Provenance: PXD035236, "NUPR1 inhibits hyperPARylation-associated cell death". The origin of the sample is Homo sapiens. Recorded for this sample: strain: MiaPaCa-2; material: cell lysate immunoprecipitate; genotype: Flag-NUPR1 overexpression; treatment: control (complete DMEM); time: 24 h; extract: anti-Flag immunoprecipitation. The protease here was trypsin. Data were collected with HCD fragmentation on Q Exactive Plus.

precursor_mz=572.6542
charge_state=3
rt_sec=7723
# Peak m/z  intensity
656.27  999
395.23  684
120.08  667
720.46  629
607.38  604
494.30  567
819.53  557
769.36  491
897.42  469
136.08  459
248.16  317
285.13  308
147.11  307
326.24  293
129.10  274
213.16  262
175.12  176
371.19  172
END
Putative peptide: FHQDQLQVLLVFTK [almost certain]
Mods: none | Calculated monoisotopic mass: 1714.9406 Da | Share of listed intensity explained: 90% | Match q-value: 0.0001 | Taxon: Homo sapiens | Precursor neutral mass: 1714.941 Da | Order taken from the database: F1-H2, Q3-Q5
Fragment matches:
* 120.08 = immonium F
* 129.10 = y1-H2O
* 147.11 = y1
* 213.16 = int VL
* 248.16 = y2
* 285.13 = b2
* 326.24 = int VLL
* 395.23 = y3
* 494.30 = y4
* 607.38 = y5
* 656.27 = b5
* 720.46 = y6
* 769.36 = b6
* 819.53 = y7
* 897.42 = b7